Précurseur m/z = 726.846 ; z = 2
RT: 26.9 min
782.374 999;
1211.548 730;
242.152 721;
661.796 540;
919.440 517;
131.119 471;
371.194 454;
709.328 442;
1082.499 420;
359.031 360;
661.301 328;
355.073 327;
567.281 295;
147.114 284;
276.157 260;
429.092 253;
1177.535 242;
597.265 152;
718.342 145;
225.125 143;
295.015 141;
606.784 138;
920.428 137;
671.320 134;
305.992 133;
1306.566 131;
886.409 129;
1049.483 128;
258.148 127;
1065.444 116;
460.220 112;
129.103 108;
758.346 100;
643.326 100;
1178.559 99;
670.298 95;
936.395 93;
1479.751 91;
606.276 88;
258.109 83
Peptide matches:
#1 LQEYHSQYQEK: 99%
Modified residues: none | Molecular formula: C64H93N17O22 | Calculated monoisotopic mass: 1451.6681 Da | Cleavages seen: 10 of 10 | Protein match: Phosphatidylinositol 3-kinase regulatory subunit gamma (PIK3R3, Q92569) | Species: Homo sapiens | Residues the ladder does not order: none
Peak identities: y1-H2O 129.103, y1 147.114, b2-NH3 225.125, b2 242.152, int(QE) 258.109, y2-H2O 258.148, y2 276.157, b3 371.194, y7++ 460.220, y4 567.281, y9-H2O++ 597.265, y9++ 606.276, a5 643.326, y10-H2O++ 661.301, y10-NH3++ 661.796, y10++ 670.298, b5 671.320, precursor-NH3++ 718.342, b6 758.346, y6 782.374, b7 886.409, y7 919.440, b8 1049.483, y8 1082.499, b9 1177.535, y9 1211.548, b10 1306.566

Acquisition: In terms of species, the sample is from Homo sapiens. Cleavage enzyme: trypsin. MS2 fragmentation method: HCD.